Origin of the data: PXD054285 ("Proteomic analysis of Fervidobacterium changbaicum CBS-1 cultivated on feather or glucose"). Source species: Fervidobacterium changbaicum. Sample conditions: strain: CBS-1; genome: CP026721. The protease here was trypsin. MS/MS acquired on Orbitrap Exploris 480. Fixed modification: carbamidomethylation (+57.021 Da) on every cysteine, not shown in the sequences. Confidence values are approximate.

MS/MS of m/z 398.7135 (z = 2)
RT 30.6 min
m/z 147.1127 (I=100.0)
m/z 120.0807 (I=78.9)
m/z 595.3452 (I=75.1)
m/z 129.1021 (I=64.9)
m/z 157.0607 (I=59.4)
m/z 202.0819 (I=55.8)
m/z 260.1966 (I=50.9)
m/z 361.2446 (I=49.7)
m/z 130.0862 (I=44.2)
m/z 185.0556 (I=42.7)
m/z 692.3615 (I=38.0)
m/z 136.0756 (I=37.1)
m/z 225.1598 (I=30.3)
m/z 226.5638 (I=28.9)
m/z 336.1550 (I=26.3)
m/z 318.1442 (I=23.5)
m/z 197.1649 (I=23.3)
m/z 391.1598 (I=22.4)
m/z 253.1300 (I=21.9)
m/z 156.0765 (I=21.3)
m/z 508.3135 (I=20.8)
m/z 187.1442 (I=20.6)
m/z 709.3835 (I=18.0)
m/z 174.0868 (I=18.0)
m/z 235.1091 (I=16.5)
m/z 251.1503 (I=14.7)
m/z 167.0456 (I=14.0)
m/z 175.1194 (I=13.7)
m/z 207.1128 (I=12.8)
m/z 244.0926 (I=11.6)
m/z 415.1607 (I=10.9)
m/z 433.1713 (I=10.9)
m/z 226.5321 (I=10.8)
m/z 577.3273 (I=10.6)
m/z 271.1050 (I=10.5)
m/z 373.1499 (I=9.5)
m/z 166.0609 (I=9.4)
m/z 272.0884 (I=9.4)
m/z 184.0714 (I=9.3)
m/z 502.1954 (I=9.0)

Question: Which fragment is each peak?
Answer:
147.1127: y_1+ +K
260.1966: y_2+ +L
361.2446: y_3+ +T
508.3135: y_4+ +F
595.3452: y_5+ +S
709.3835: y_6+ +N
202.0819: b_2+ +SN
129.1021: y_1-H2O+
130.0862: y_1-NH3+
692.3615: y_6-NH3+
184.0714: b_2-H2O+
185.0556: b_2-NH3+
271.1050: b_3-H2O+
272.0884: b_3-NH3+
174.0868: a_2+
207.1128: internal SF-CO
235.1091: internal SF
318.1442: internal SFT-H2O
336.1550: internal SFT
120.0807: F immonium

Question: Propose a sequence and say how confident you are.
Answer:
1. SNSFTLK [0.99]